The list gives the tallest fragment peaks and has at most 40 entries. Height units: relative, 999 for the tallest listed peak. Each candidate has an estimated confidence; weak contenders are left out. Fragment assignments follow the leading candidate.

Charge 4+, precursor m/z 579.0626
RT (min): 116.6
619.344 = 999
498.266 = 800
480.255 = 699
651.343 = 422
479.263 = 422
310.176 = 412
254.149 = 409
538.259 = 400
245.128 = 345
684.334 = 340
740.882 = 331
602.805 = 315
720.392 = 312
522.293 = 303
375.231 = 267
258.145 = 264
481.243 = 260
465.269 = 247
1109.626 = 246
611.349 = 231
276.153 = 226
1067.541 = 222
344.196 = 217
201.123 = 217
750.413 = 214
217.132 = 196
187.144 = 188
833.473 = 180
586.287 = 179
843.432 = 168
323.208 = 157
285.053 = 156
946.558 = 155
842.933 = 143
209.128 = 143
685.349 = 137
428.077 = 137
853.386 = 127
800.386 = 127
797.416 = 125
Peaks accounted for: 276.15: y2 +EK | 522.29: y4 +FV | 619.34: y5 +P | 310.18: y5^2 | 720.39: y6 +T | 833.47: y7 +I | 946.56: y8 +I | 1109.63: y9 +Y | 498.27: b5 | 611.35: b6 +I | 1067.54: b10 | 602.81: b11^2 +H | 684.33: b12^2 +Y | 740.88: b13^2 +I | 797.42: b14^2 +I | 258.15: y2-H2O | 465.27: y8-NH3^2 | 842.93: y14-H2O^2 | 843.43: y14-NH3^2 | 480.26: b5-H2O | 481.24: b5-NH3 | 217.13: int(PF-CO) | 245.13: int(PF) | 344.20: int(PFV)
What it could be:
1) KGPNTIQEQAHYIITPFVEK (confidence 0.99)
Molecular formula: C106H165N27O31
Share of listed intensity explained: 68%
Bonds covered: 10 of 19
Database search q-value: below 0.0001
Protein: Midasin (MDN1, Q12019)
Protein positions: 1044-1063
Order taken from the database: K1-T5, Q7-A10, F17-V18, E19-K20

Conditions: The material is from Saccharomyces cerevisiae. Sample details: material: whole cell lysate, affinity pulldown eluate; medium: YPD; time: mid-exponential phase. Digestion protease: trypsin. The experiment used Q Exactive as its mass spectrometer.